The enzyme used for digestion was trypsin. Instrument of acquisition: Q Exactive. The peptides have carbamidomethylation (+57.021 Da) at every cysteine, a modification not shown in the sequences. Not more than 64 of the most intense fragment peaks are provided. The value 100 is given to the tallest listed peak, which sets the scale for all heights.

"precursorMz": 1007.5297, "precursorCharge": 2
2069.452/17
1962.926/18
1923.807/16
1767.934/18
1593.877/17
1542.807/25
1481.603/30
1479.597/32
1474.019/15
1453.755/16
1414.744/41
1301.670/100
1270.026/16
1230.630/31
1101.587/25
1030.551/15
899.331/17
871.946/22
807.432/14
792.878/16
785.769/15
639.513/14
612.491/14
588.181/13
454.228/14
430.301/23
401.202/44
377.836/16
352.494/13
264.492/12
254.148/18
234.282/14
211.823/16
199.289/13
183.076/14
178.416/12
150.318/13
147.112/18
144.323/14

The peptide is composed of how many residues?
Length: 19 residues.

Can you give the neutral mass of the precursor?
In daltons, 2013.045, from (m/z − 1.00728) × 2.

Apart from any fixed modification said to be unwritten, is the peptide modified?
No modification to report.

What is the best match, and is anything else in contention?
#1 ASLEAQIAEAEERGELAVK: 99%

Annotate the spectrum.
mz,ion
147.112,y(1)
254.148,b(3)-H2O
401.202,b(4)
430.301,y(4)
454.228,b(5)-H2O
792.878,b(15)^2
807.432,y(15)^2
871.946,y(16)^2
1030.551,y(9)
1101.587,y(10)
1230.630,y(11)
1301.670,y(12)
1414.744,y(13)
1542.807,y(14)

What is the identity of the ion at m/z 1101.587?
Peak m/z 1101.587 -> y(10): the last 10 residues (AEERGELAVK), charge 1+.

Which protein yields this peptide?
Keratin 4 (LOC115583917, A0A671XAX9), residues 350 to 368 (not unique: other genes encoding it, 1).

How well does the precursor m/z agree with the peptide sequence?
Compared with the calculated m/z (1007.5262), the error amounts to +3.5 ppm.